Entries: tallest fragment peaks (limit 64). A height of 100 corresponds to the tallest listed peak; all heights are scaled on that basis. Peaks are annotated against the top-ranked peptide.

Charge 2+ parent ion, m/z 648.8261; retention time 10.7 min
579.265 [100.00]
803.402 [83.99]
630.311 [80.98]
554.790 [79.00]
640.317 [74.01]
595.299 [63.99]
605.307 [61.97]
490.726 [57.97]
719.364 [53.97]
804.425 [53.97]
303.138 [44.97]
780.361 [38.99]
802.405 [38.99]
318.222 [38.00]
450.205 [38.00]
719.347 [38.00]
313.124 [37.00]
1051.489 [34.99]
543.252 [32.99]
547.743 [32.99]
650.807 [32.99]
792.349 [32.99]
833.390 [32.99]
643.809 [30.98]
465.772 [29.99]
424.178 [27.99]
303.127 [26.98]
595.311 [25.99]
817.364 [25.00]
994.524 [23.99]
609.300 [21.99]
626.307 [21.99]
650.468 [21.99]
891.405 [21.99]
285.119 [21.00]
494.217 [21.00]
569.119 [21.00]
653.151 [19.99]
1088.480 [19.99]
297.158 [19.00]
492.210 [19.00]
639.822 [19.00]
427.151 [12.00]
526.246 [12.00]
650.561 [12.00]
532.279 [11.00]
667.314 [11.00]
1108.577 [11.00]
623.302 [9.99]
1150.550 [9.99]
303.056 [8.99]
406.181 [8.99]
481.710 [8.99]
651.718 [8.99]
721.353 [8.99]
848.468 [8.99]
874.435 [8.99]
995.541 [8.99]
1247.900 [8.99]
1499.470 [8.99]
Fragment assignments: 719.364 (y7) | 994.524 (y9) | 1108.577 (y10) | 554.790 (y10²⁺) | 605.307 (y11²⁺) | 303.127 (b3) | 450.205 (b4) | 780.361 (b7) | 490.726 (b9²⁺) | 1051.489 (b10) | 526.246 (b10²⁺) | 1150.550 (b11) | 285.119 (b3-H2O) | 891.405 (b8-H2O) | 481.710 (b9-H2O²⁺) | 639.822 (p-H2O²⁺) | 640.317 (p-NH3²⁺)
Plausible peptides:
#1 STNFKDSEAAVK, probability 0.99
Elemental formula: C55H89N15O21
Error: +1.5 ppm
Bond coverage: 9 of 11
Precursor neutral mass: 1295.638 Da
Cleavage: one end was not made by the enzyme

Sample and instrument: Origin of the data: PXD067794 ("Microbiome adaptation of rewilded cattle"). The sample was sourced from Bos taurus. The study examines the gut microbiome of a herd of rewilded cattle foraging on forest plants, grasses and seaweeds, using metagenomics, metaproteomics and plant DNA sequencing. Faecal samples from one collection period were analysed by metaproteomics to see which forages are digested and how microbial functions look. Sample details: material: feces; setting: rewilded free-ranging herd, forest and coastal foraging; extract: microbial cell protein, in-gel tryptic digest. Digestion: trypsin. These spectra were measured on timsTOF Pro.